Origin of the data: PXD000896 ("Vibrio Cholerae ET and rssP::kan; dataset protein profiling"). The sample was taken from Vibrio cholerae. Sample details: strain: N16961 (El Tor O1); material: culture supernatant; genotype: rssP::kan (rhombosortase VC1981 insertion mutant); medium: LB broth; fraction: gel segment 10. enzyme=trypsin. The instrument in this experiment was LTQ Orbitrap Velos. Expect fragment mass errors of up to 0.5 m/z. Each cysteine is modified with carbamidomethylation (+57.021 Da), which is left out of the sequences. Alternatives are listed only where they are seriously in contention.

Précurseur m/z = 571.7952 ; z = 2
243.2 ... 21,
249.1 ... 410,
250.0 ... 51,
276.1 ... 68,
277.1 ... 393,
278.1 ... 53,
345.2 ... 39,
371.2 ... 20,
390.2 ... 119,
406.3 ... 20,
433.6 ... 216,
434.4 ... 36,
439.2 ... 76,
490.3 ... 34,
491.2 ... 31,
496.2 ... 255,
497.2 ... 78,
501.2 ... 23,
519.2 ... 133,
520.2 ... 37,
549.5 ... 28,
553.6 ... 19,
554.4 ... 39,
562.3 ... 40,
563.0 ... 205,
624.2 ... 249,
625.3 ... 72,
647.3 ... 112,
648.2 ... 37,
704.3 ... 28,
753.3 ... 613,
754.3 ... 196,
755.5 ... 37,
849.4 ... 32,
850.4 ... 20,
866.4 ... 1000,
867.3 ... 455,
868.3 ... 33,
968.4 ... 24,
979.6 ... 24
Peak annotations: y_2+ = 276.1, y_3+ = 439.2, y_4+ = 496.2, y_5+ = 624.2, y_6+ = 753.3, y_7+ = 866.4, y_7++ = 433.6, y_8+ = 979.6, y_8++ = 490.3, b_2+ = 277.1, b_3+ = 390.2, b_4+ = 519.2, b_5+ = 647.3, b_6+ = 704.3, b_8+ = 968.4, b_4-H2O+ = 501.2, a_2+ = 249.1, prec-H2O++ = 563.0, y_4+ iso1 = 497.2, b_4+ iso1 = 520.2, y_5+ iso1 = 625.3, b_5+ iso1 = 648.2, y_6+ iso1 = 754.3
Interpretation: YLIEQGYTR [about even, 50%] or YLLEQGYTR [about even, 50%]